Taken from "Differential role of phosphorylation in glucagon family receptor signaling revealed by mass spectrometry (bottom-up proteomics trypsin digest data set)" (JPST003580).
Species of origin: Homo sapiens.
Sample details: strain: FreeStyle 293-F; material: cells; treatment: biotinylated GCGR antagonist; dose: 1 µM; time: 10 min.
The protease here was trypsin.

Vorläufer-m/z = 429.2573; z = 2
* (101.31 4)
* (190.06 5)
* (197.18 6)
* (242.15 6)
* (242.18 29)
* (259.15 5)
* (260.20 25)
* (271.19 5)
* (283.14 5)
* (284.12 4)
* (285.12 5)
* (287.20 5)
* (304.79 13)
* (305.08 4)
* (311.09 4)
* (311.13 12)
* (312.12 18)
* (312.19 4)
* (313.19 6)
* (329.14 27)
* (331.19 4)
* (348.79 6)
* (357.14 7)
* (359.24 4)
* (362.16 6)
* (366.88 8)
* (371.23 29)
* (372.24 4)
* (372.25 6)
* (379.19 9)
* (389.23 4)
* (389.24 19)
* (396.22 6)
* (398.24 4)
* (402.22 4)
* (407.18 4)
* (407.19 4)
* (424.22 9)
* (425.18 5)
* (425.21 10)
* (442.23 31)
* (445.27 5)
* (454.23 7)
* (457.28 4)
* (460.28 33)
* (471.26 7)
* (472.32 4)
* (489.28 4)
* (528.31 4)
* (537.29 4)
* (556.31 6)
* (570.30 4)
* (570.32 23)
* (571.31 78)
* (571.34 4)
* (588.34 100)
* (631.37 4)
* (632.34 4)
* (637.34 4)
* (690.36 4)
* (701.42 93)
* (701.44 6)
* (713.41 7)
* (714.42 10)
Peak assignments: 260.20 y2, 389.24 y3, 460.28 y4, 588.34 y5, 701.42 y6, 398.24 b3, 371.23 y3-18, 570.32 y5-18, 571.31 y5-17, 242.18 a2, 313.19 int(LQA), 329.14 int(QAE), 442.23 int(LQAE)
Suggested sequence: [+57.0215]-VLQAELK
Posterior probability: 90%
Modifications: carbamidomethylation on the N-terminus | Formula: C38H68N10O12 | Error: -2.1 ppm | Backbone bonds with an ion: 5 of 6 | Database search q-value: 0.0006 | Source protein: Acetyl-CoA carboxylase 1 (ACACA, Q13085) | Position in protein: 1508-1514 | Taxon: Homo sapiens | Observed mass: 856.500 Da | Stretches of unproven order: L6-K7